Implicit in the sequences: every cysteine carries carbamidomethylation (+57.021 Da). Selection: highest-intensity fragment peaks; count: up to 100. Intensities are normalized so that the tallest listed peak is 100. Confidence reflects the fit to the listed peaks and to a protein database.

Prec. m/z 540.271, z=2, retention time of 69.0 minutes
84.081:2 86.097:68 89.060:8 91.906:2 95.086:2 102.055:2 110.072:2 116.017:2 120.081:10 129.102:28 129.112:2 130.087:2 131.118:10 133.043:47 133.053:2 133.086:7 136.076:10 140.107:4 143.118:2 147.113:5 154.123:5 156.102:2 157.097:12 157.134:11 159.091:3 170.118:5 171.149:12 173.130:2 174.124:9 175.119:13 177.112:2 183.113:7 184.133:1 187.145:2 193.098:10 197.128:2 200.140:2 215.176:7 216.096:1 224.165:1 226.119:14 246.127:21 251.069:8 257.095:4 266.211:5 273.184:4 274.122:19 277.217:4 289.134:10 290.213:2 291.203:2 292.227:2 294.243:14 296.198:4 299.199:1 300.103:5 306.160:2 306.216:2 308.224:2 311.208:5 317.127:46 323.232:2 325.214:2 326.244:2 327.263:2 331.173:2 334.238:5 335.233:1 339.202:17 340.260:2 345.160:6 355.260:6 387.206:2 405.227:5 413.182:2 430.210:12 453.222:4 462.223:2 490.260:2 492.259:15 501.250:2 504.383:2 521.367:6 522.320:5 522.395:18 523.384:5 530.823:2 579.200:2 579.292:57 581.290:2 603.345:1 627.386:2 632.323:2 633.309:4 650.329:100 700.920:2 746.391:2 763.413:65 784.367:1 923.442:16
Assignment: (carb)-LCLASSVMR
Probability correct: 99%
Molecular formula: C43H78N14O14S2
Intensity explained: 62%
Bonds covered: 8 of 8
From protein: Bromodomain-containing protein 8 (BRD8, Q9H0E9)
Location: 25-33
Protein's organism: Homo sapiens
Order not fixed by the main ion series: none
Matched peaks: imm L/I = 86.097, a1 = 129.102, imm R = 129.112, imm C(cam) = 133.043, b1 = 157.097, y1 = 175.119, int CL-CO = 246.127, int CL = 274.122, a2 = 289.134, y2 = 306.160, b2 = 317.127, int CLA = 345.160, y3 = 405.227, b3 = 430.210, y8-H2O^2+ = 453.222, y8^2+ = 462.223, y4 = 492.259, b4 = 501.250, y5 = 579.292, y6-H2O = 632.323, y6 = 650.329, y7-NH3 = 746.391, y7 = 763.413, y8 = 923.442

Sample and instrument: Origin (species): Homo sapiens. The sample: strain: U2OS; treatment: untreated; time: 0 h; extract: His10-SUMO-2 conjugate purification (denaturing). Digestion protease: trypsin. Fragmentation was done with HCD.